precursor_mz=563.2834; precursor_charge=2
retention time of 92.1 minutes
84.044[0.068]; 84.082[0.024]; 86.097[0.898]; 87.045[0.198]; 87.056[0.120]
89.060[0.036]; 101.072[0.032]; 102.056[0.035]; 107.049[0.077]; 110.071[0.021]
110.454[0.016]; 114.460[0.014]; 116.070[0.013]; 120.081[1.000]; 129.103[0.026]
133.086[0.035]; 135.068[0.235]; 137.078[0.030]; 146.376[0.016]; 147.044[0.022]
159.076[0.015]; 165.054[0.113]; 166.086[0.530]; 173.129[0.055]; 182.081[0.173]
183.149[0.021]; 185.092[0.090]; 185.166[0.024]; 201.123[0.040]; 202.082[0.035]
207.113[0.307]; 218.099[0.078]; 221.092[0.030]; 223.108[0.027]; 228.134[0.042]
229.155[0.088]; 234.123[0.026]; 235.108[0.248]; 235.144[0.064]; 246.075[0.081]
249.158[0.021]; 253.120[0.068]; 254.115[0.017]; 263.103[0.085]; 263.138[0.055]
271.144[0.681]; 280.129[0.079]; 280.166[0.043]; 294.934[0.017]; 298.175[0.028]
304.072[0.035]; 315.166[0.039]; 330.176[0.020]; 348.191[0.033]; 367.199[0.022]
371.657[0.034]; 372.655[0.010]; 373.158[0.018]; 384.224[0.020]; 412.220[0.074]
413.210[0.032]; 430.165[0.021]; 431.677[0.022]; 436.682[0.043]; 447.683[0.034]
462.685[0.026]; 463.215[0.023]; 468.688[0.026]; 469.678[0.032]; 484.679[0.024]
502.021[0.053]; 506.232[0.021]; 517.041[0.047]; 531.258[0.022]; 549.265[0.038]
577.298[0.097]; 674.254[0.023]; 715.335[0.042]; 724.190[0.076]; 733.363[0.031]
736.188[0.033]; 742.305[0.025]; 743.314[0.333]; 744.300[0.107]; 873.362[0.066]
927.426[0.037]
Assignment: AYLNSPSLNF [high, 99%]
Modified residues: none | Molecular formula: C52H76N12O16 | Monoisotopic mass: 1124.5502 Da | Precursor error: +1.8 ppm | Matched intensity: 52% | Bond coverage: 5 of 9 | Protein match: Zinc finger protein 148 (ZNF148, Q9UQR1) | Protein positions: 621-630 | Species: Homo sapiens | Order not fixed by the main ion series: A1-Y2, N4-S5, P6-L8
Peak labels: 86.097 = immonium L/I; 87.056 = immonium N; 120.081 = immonium F; 166.086 = y1; 173.129 = internal SL-CO; 185.092 = internal SP; 201.123 = internal SL; 202.082 = internal NS; 207.113 = a2; 228.134 = internal LN; 235.108 = b2; 263.103 = y2-NH3; 280.129 = y2; 280.166 = internal PSL-H2O; 298.175 = internal PSL; 315.166 = internal LNS; 330.176 = b3-H2O; 348.191 = b3; 412.220 = internal LNSP; 463.215 = y4-NH3; 531.258 = b5-H2O; 549.265 = b5; 577.298 = y5; 715.335 = b7-H2O

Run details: The sample was taken from Homo sapiens. The sample: extract: MHC class I immunoprecipitated peptides. The peptides were analyzed without enzymatic digestion. Spectra from orbitrap.